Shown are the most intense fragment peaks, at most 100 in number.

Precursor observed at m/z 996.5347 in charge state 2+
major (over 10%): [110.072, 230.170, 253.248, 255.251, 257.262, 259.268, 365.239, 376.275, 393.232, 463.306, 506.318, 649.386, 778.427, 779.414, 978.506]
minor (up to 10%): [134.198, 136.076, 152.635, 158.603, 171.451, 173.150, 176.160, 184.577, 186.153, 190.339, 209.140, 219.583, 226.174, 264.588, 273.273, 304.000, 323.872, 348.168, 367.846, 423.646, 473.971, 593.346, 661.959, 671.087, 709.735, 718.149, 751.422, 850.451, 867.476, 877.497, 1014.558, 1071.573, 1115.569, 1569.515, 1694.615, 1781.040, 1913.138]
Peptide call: [+229.1629]-YLSGEAQHVEWSK[+229.1629] [0.99]
Calculated monoisotopic mass: 1991.0518 Da; Intensity explained: 44%
Assigned peaks: Imm-H 110.07, Imm-Y 136.08, cleaved tag 230.17, a1 365.24, y1 376.28, b1 393.23, y2 463.31, b2 506.32, b3 593.35, y3 649.39, a5 751.42, y4 778.43, b5 779.41, b6 850.45, y5 877.50, b7 978.51, y6 1014.56, b8 1115.57

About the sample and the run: Taxon: Lathyrus oleraceus subsp. oleraceus. Sample conditions: material: seed protein isolate. The proteins were cleaved with trypsin. Mass spectrometer used: Q Exactive.